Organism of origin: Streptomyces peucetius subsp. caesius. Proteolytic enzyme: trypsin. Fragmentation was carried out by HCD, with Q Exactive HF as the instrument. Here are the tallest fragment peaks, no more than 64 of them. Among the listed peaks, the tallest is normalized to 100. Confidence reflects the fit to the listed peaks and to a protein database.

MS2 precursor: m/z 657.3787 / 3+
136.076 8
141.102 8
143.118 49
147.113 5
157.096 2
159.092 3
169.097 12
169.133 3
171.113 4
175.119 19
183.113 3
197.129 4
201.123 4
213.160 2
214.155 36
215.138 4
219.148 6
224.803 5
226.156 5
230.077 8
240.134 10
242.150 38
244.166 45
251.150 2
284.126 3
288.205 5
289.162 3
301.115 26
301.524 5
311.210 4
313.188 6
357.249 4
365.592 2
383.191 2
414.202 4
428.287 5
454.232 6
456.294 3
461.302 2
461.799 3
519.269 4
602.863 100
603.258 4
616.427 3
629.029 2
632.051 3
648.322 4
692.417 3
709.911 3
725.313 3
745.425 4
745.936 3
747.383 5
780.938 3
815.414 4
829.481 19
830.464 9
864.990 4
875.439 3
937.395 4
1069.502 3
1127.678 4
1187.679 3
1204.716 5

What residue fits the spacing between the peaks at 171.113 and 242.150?
Between the peaks lies a gap of 71.037, matching alanine (A), for which the residue mass is 71.037.

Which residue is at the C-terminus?
Residue: arginine (R).

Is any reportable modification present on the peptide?
Yes, the peptide is modified: carbamidomethylation on the N-terminus.

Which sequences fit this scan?
  (cam)-IAAPAAVDPGEVLPRPLAR (85%)

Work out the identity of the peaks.
175.119 = y1, 456.294 = y4, 461.302 = y8(2+), 1204.716 = y11, 602.863 = y11(2+), 709.911 = y13(2+), 745.425 = y14(2+), 780.938 = y15(2+), 829.481 = y16(2+), 864.990 = y17(2+), 171.113 = b1, 242.150 = b2, 313.188 = b3, 692.417 = y6-17, 1187.679 = y11-17, 143.118 = a1, 214.155 = a2, 141.102 = internal-AP-28, 169.097 = internal-AP, 213.160 = internal-VL, 240.134 = internal-AAP, 284.126 = internal-PGE, 383.191 = internal-AVDP, 454.232 = internal-PAAVD

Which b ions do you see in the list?
b1, b2 and b3.

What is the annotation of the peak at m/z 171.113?
m/z: 171.113 | Ion: b1 | Description: the first residue (I), charge 1+